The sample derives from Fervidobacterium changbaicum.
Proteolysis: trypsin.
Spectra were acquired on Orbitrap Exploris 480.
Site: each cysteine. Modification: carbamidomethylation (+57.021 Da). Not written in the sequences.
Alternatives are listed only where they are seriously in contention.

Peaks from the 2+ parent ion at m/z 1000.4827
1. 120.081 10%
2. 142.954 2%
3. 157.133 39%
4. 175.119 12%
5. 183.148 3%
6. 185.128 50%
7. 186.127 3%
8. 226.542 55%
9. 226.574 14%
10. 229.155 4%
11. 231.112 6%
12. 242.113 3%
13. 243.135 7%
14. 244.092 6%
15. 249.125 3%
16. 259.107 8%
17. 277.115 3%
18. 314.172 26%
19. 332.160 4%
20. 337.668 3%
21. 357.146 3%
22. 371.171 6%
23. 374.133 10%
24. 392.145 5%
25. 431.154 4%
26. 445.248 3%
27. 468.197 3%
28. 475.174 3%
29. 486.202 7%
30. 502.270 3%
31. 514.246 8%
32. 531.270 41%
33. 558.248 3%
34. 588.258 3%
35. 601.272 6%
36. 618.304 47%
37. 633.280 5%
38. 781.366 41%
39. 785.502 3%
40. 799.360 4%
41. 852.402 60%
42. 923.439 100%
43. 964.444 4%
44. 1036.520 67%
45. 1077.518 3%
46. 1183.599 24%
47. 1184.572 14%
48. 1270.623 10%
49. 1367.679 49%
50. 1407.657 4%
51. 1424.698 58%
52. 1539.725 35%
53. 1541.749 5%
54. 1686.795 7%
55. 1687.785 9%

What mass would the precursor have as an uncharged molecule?
Multiplying (m/z − 1.00728) by 2 gives a neutral mass of 1998.951 Da.

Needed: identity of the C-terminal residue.
R, arginine.

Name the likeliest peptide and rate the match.
ALEFDGPSFIAAYSPCVR (0.99)

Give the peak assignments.
immonium F (120.08), a_2 (157.13), y_1 (175.12), b_2 (185.13), GPS internal (242.11), LE internal (243.14), b_3 (314.17), PSF internal (332.16), EFD-H2O internal (374.13), EFD internal (392.15), PSFI internal (445.25), y_4-NH3 (514.25), y_4 (531.27), y_5-NH3 (601.27), y_5 (618.30), y_6 (781.37), b_8-H2O (799.36), y_7 (852.40), y_8 (923.44), b_9 (964.44), y_9 (1036.52), b_10 (1077.52), y_10 (1183.60), y_11 (1270.62), y_12 (1367.68), y_13 (1424.70), y_14 (1539.73), y_15 (1686.80), y_15 iso1 (1687.79)

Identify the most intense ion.
m/z: 923.439 | Ion: y_8 | Description: the last 8 residues (AAYSPCVR), charge 1+

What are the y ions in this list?
y1, y4, y5, y6, y7, y8, y9, y10, y11, y12, y13, y14 and y15.